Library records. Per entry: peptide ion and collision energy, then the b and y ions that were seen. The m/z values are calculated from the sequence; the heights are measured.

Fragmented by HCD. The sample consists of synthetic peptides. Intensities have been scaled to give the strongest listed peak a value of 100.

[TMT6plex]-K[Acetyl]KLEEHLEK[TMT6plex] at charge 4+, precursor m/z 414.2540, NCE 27
moz = 264.689; intensity = 16; annotation = b2²⁺
moz = 309.705; intensity = 3; annotation = y3²⁺
moz = 321.231; intensity = 14; annotation = b3²⁺
moz = 346.204; intensity = 3; annotation = b6³⁺
moz = 376.215; intensity = 9; annotation = y7³⁺
moz = 376.276; intensity = 22; annotation = y1
moz = 378.234; intensity = 23; annotation = y4²⁺
moz = 442.756; intensity = 23; annotation = y5²⁺
moz = 450.274; intensity = 3; annotation = b5²⁺
moz = 505.318; intensity = 42; annotation = y2
moz = 507.277; intensity = 33; annotation = y6²⁺
moz = 518.803; intensity = 15; annotation = b6²⁺
moz = 528.371; intensity = 23; annotation = b2
moz = 563.819; intensity = 100; annotation = y7²⁺
moz = 618.402; intensity = 23; annotation = y3
moz = 755.461; intensity = 2; annotation = y4
moz = 884.504; intensity = 2; annotation = y5
moz = 899.540; intensity = 3; annotation = b5

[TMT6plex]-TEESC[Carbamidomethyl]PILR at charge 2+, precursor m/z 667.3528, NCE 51
moz = 175.119; intensity = 100; annotation = y1
moz = 288.203; intensity = 13; annotation = y2
moz = 331.218; intensity = 29; annotation = b1
moz = 460.260; intensity = 66; annotation = b2
moz = 498.340; intensity = 14; annotation = y4
moz = 589.303; intensity = 79; annotation = b3
moz = 676.335; intensity = 46; annotation = b4
moz = 836.366; intensity = 13; annotation = b5
moz = 874.445; intensity = 2; annotation = y7
moz = 1003.488; intensity = 2; annotation = y8

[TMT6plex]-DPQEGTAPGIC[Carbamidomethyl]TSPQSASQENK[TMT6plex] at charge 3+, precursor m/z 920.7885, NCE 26
moz = 345.197; intensity = 4; annotation = b1
moz = 376.276; intensity = 10; annotation = y1
moz = 490.319; intensity = 12; annotation = y2
moz = 570.308; intensity = 4; annotation = b3
moz = 609.320; intensity = 55; annotation = y9²⁺
moz = 619.361; intensity = 14; annotation = y3
moz = 652.836; intensity = 8; annotation = y10²⁺
moz = 699.351; intensity = 6; annotation = b4
moz = 703.360; intensity = 2; annotation = y11²⁺
moz = 747.420; intensity = 10; annotation = y4
moz = 756.373; intensity = 2; annotation = b5
moz = 783.375; intensity = 4; annotation = y12²⁺
moz = 834.452; intensity = 33; annotation = y5
moz = 857.420; intensity = 16; annotation = b6
moz = 905.489; intensity = 12; annotation = y6
moz = 916.954; intensity = 47; annotation = y15²⁺
moz = 928.457; intensity = 100; annotation = b7
moz = 952.473; intensity = 4; annotation = y16²⁺
moz = 992.521; intensity = 16; annotation = y7
moz = 1082.532; intensity = 8; annotation = b9
moz = 1120.580; intensity = 2; annotation = y8
moz = 1195.616; intensity = 18; annotation = b10
moz = 1217.632; intensity = 39; annotation = y9
moz = 1304.664; intensity = 6; annotation = y10
moz = 1355.646; intensity = 4; annotation = b11
moz = 1405.712; intensity = 4; annotation = y11
moz = 1456.694; intensity = 4; annotation = b12
moz = 1543.726; intensity = 12; annotation = b13
moz = 1565.743; intensity = 4; annotation = y12

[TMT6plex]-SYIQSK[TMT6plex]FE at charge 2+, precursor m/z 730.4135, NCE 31
moz = 317.202; intensity = 62; annotation = b1
moz = 480.266; intensity = 61; annotation = b2
moz = 572.316; intensity = 66; annotation = y7²⁺
moz = 583.353; intensity = 100; annotation = b6²⁺
moz = 593.350; intensity = 49; annotation = b3
moz = 652.387; intensity = 20; annotation = y3
moz = 656.887; intensity = 71; annotation = b7²⁺
moz = 739.419; intensity = 43; annotation = y4
moz = 808.440; intensity = 18; annotation = b5
moz = 867.477; intensity = 39; annotation = y5
moz = 980.561; intensity = 27; annotation = y6
moz = 1143.625; intensity = 22; annotation = y7

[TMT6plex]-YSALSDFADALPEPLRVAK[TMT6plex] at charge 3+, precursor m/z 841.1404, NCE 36
moz = 351.745; intensity = 3; annotation = y4²⁺
moz = 376.276; intensity = 14; annotation = y1
moz = 393.234; intensity = 31; annotation = b1
moz = 447.313; intensity = 12; annotation = y2
moz = 456.813; intensity = 54; annotation = y6²⁺
moz = 480.266; intensity = 21; annotation = b2
moz = 546.381; intensity = 12; annotation = y3
moz = 551.303; intensity = 31; annotation = b3
moz = 569.861; intensity = 37; annotation = y8²⁺
moz = 626.403; intensity = 9; annotation = y9²⁺
moz = 661.922; intensity = 100; annotation = y10²⁺
moz = 664.387; intensity = 30; annotation = b4
moz = 719.435; intensity = 5; annotation = y11²⁺
moz = 751.419; intensity = 12; annotation = b5
moz = 754.954; intensity = 5; annotation = y12²⁺
moz = 828.488; intensity = 26; annotation = y13²⁺
moz = 866.446; intensity = 58; annotation = b6
moz = 886.001; intensity = 5; annotation = y14²⁺
moz = 912.619; intensity = 13; annotation = y6
moz = 929.517; intensity = 12; annotation = y15²⁺
moz = 986.059; intensity = 7; annotation = y16²⁺
moz = 988.520; intensity = 2; annotation = b16²⁺
moz = 1013.514; intensity = 9; annotation = b7
moz = 1021.578; intensity = 6; annotation = y17²⁺
moz = 1041.662; intensity = 2; annotation = y7
moz = 1065.094; intensity = 13; annotation = y18²⁺
moz = 1073.573; intensity = 1; annotation = b18²⁺
moz = 1084.551; intensity = 5; annotation = b8
moz = 1138.715; intensity = 43; annotation = y8
moz = 1199.578; intensity = 35; annotation = b9
moz = 1251.799; intensity = 4; annotation = y9
moz = 1270.615; intensity = 13; annotation = b10
moz = 1322.836; intensity = 5; annotation = y10
moz = 1383.699; intensity = 8; annotation = b11
moz = 1437.863; intensity = 3; annotation = y11
moz = 1508.900; intensity = 2; annotation = y12
moz = 1609.795; intensity = 2; annotation = b13
moz = 1655.968; intensity = 1; annotation = y13

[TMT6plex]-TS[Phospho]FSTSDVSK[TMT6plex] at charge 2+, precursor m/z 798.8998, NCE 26
moz = 331.218; intensity = 42; annotation = b1
moz = 376.276; intensity = 47; annotation = y1
moz = 463.308; intensity = 49; annotation = y2
moz = 498.216; intensity = 23; annotation = b2
moz = 562.376; intensity = 100; annotation = y3
moz = 645.285; intensity = 4; annotation = b3
moz = 677.403; intensity = 17; annotation = y4
moz = 764.435; intensity = 29; annotation = y5
moz = 865.483; intensity = 26; annotation = y6
moz = 952.515; intensity = 37; annotation = y7
moz = 1035.423; intensity = 21; annotation = b7
moz = 1099.583; intensity = 48; annotation = y8
moz = 1134.492; intensity = 5; annotation = b8
moz = 1266.582; intensity = 3; annotation = y9

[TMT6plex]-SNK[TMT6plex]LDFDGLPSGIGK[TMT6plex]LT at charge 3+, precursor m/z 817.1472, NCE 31
moz = 317.202; intensity = 1; annotation = b1
moz = 380.760; intensity = 1; annotation = y5²⁺
moz = 394.755; intensity = 2; annotation = b3²⁺
moz = 451.297; intensity = 5; annotation = b4²⁺
moz = 501.313; intensity = 31; annotation = y8²⁺
moz = 508.811; intensity = 62; annotation = b5²⁺
moz = 582.345; intensity = 5; annotation = b6²⁺
moz = 590.407; intensity = 2; annotation = y3
moz = 639.858; intensity = 69; annotation = b7²⁺
moz = 647.429; intensity = 17; annotation = y4
moz = 668.369; intensity = 46; annotation = b8²⁺
moz = 724.911; intensity = 100; annotation = b9²⁺
moz = 773.438; intensity = 4; annotation = b10²⁺
moz = 845.464; intensity = 7; annotation = b12²⁺
moz = 902.006; intensity = 5; annotation = b13²⁺
moz = 904.567; intensity = 9; annotation = y7
moz = 1001.619; intensity = 60; annotation = y8
moz = 1016.614; intensity = 2; annotation = b5
moz = 1114.703; intensity = 1; annotation = y9
moz = 1171.725; intensity = 15; annotation = y10
moz = 1278.709; intensity = 2; annotation = b7
moz = 1286.752; intensity = 2; annotation = y11
moz = 1335.731; intensity = 3; annotation = b8
moz = 1433.820; intensity = 7; annotation = y12
moz = 1448.815; intensity = 10; annotation = b9

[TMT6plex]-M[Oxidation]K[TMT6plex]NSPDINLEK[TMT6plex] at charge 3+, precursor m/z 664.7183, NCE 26
moz = 376.276; intensity = 20; annotation = y1
moz = 468.273; intensity = 20; annotation = b4²⁺
moz = 505.318; intensity = 20; annotation = y2
moz = 574.313; intensity = 100; annotation = b6²⁺
moz = 618.402; intensity = 10; annotation = y3
moz = 630.855; intensity = 20; annotation = b7²⁺
moz = 687.876; intensity = 30; annotation = b8²⁺
moz = 732.445; intensity = 20; annotation = y4
moz = 744.418; intensity = 20; annotation = b9²⁺
moz = 808.940; intensity = 10; annotation = b10²⁺
moz = 845.529; intensity = 50; annotation = y5
moz = 1057.609; intensity = 10; annotation = y7

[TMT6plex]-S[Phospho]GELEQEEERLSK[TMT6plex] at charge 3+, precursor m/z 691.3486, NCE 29
moz = 366.750; intensity = 36; annotation = y4²⁺
moz = 376.276; intensity = 45; annotation = y1
moz = 397.169; intensity = 31; annotation = b1
moz = 431.271; intensity = 100; annotation = y5²⁺
moz = 463.308; intensity = 57; annotation = y2
moz = 495.793; intensity = 37; annotation = y6²⁺
moz = 560.314; intensity = 7; annotation = y7²⁺
moz = 576.392; intensity = 27; annotation = y3
moz = 583.233; intensity = 16; annotation = b3
moz = 624.343; intensity = 49; annotation = y8²⁺
moz = 688.865; intensity = 23; annotation = y9²⁺
moz = 696.317; intensity = 12; annotation = b4
moz = 745.407; intensity = 38; annotation = y10²⁺
moz = 748.827; intensity = 7; annotation = b10²⁺
moz = 809.928; intensity = 5; annotation = y11²⁺
moz = 825.359; intensity = 17; annotation = b5
moz = 838.439; intensity = 41; annotation = y12²⁺
moz = 953.418; intensity = 5; annotation = b6
moz = 1082.460; intensity = 3; annotation = b7
moz = 1211.503; intensity = 4; annotation = b8

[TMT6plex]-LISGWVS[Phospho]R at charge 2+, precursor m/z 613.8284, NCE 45
moz = 175.119; intensity = 24; annotation = y1
moz = 343.254; intensity = 100; annotation = b1
moz = 441.186; intensity = 2; annotation = y3
moz = 456.338; intensity = 40; annotation = b2
moz = 543.370; intensity = 30; annotation = b3
moz = 600.392; intensity = 75; annotation = b4

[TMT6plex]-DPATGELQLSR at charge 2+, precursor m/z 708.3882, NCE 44
moz = 175.119; intensity = 42; annotation = y1
moz = 262.151; intensity = 10; annotation = y2
moz = 345.197; intensity = 100; annotation = b1
moz = 373.214; intensity = 1; annotation = y6²⁺
moz = 375.235; intensity = 7; annotation = y3
moz = 442.250; intensity = 9; annotation = b2
moz = 503.294; intensity = 4; annotation = y4
moz = 513.287; intensity = 13; annotation = b3
moz = 614.335; intensity = 7; annotation = b4
moz = 616.378; intensity = 12; annotation = y5
moz = 671.356; intensity = 12; annotation = b5
moz = 745.420; intensity = 1; annotation = y6
moz = 800.399; intensity = 24; annotation = b6
moz = 802.442; intensity = 4; annotation = y7
moz = 903.489; intensity = 3; annotation = y8
moz = 913.483; intensity = 4; annotation = b7
moz = 974.527; intensity = 2; annotation = y9
moz = 1041.541; intensity = 2; annotation = b8
moz = 1071.579; intensity = 24; annotation = y10